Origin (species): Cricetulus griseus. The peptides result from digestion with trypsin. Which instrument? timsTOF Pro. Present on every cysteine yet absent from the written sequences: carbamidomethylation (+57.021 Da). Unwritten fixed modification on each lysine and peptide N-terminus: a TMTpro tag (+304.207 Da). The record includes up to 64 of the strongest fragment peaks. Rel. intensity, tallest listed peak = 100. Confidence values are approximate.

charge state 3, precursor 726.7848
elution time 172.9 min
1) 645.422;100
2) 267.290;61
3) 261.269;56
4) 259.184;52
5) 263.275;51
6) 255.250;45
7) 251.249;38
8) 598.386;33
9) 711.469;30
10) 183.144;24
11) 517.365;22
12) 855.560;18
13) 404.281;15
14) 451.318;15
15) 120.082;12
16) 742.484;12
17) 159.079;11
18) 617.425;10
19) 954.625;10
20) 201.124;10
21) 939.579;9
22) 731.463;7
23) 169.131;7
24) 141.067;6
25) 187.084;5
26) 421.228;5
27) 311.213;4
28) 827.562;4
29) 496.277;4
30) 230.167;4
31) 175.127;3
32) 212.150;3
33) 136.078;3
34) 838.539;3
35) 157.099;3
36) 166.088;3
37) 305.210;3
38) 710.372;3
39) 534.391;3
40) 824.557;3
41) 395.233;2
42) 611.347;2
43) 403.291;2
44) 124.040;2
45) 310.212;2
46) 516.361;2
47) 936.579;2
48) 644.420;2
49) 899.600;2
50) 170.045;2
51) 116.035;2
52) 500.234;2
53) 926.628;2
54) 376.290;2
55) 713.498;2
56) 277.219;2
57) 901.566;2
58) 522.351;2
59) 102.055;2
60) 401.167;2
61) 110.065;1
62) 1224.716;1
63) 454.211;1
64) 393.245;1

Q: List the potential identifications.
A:
1. VLQPLVGEVDILFK (confident, 99%)

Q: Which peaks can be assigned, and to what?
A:
ion	m/z
immonium E	102.055
immonium F	120.082
int. PLV	310.212
a1	376.290
int. GEVD	401.167
b1	404.281
y1	451.318
int. PLVGE	496.277
b2	517.365
y2	598.386
a3	617.425
b3	645.422
y3	711.469
y4	824.557
a5	827.562
b5-NH3	838.539
b5	855.560
a6	926.628
y5	939.579
b6	954.625
y8	1224.716

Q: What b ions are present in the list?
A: b1, b2, b3, b5 and b6.

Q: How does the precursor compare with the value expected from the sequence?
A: The m/z should be 726.7846 in theory, so the error is +0.2 ppm.

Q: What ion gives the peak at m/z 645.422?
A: The annotation at m/z 645.422 is b3, which stands for the first 3 residues (VLQ), charge 1+.

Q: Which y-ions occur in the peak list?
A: y1, y2, y3, y4, y5 and y8.